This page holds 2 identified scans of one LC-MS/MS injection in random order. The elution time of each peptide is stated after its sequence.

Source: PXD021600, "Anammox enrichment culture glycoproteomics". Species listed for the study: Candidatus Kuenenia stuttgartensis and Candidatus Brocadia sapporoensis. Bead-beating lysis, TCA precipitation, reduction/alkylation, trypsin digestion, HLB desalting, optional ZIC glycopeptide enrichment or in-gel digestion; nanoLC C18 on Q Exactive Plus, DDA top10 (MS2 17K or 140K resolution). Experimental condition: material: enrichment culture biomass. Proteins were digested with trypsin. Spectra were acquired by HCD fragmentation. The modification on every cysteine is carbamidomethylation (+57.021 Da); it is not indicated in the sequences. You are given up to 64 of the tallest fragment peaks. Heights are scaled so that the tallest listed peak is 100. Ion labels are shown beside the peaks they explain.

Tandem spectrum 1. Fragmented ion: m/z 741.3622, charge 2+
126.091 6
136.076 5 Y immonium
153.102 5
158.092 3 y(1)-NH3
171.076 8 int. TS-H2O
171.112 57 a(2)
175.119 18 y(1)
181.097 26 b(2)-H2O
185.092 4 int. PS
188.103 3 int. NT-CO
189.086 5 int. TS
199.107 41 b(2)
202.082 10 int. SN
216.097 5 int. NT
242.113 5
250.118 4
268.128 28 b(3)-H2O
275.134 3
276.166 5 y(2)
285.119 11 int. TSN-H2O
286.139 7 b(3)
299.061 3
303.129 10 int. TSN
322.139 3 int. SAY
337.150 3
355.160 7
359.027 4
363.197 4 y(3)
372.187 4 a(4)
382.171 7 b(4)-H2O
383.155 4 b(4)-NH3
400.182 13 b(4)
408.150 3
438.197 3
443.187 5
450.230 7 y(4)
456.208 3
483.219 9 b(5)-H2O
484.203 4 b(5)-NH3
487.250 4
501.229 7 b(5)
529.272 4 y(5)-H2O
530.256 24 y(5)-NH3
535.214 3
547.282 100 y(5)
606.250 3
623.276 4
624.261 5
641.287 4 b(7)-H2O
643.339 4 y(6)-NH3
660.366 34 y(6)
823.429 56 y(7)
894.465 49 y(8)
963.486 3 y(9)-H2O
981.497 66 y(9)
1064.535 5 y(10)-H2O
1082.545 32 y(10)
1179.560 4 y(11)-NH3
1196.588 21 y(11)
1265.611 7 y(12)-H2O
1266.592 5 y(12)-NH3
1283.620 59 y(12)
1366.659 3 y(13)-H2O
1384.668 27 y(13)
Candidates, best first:
- PTSNTSAYLPSSTR | 99%
RT: 14.1 min

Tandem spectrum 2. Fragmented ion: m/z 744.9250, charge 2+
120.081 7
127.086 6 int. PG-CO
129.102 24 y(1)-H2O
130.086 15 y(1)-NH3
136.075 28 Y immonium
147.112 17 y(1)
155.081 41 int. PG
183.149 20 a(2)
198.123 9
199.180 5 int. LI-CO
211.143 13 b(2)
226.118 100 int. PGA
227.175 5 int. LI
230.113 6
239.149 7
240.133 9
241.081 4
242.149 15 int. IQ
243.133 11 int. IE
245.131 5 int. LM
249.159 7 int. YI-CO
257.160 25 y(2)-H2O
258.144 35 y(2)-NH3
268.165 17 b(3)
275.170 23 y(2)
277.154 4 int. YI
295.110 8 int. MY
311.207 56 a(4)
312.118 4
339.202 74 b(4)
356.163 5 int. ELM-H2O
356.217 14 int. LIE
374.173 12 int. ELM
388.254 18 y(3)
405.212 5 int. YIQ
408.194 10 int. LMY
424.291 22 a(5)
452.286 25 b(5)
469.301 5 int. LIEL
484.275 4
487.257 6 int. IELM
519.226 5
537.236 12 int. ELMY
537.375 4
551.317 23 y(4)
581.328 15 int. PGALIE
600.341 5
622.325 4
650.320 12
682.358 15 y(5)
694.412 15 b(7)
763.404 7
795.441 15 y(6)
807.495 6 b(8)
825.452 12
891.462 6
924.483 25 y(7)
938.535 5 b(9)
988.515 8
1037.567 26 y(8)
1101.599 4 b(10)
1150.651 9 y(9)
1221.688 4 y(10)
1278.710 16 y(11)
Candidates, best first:
- LPGALIELMYIQK | 98%
RT: 33.2 min